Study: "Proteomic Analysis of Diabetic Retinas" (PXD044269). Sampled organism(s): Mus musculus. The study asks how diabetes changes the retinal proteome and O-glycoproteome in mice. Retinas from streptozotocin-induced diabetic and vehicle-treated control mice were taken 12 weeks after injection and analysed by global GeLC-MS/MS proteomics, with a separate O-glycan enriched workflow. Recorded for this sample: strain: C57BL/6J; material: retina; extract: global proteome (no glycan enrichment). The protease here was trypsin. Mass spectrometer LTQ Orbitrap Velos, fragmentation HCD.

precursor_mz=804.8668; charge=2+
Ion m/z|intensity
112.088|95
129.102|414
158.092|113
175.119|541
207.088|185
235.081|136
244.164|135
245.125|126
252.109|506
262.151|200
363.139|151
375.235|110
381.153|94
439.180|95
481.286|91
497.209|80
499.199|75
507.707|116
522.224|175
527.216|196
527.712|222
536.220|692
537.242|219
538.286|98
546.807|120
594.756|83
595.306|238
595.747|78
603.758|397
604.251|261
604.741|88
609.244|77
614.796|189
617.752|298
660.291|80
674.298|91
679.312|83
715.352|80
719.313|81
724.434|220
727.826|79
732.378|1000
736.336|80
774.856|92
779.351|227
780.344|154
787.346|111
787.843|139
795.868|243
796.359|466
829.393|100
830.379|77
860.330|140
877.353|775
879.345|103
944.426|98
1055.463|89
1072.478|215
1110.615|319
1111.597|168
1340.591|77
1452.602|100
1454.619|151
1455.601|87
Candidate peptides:
1. HNERQDD[Dehydrated]HGYISR: 0.85
Molecular formula: C66H97N25O23
Calculated mass: 1607.7189 Da
Intensity explained: 63%
Cleavages seen: 12 of 12
Source protein: Alpha-crystallin A chain (Cryaa, P24622)
Observed mass: 1607.719 Da
Stretches of unproven order: none
Identified fragments:
- 175.119: y1+
- 262.151: y2+
- 375.235: y3+
- 732.378: y6+
- 829.393: y7+
- 944.426: y8+
- 1072.478: y9+
- 614.796: y10++
- 679.312: y11++
- 736.336: y12++
- 252.109: b2+
- 381.153: b3+
- 780.344: b6+
- 877.353: b7+
- 439.180: b7++
- 507.707: b8++
- 536.220: b9++
- 617.752: b10++
- 674.298: b11++
- 158.092: y1-NH3+
- 245.125: y2-NH3+
- 715.352: y6-NH3+
- 1340.591: y11-NH3+
- 727.826: y12-NH3++
- 235.081: b2-NH3+
- 363.139: b3-H2O+
- 860.330: b7-NH3+
- 499.199: b8-NH3++
- 527.216: b9-H2O++
- 527.712: b9-NH3++
- 609.244: b10-NH3++
- 795.868: precursor-H2O++
- 796.359: precursor-NH3++
- 497.209: int. RQDD[Dehydrated]
- 112.088: immonium R-NH3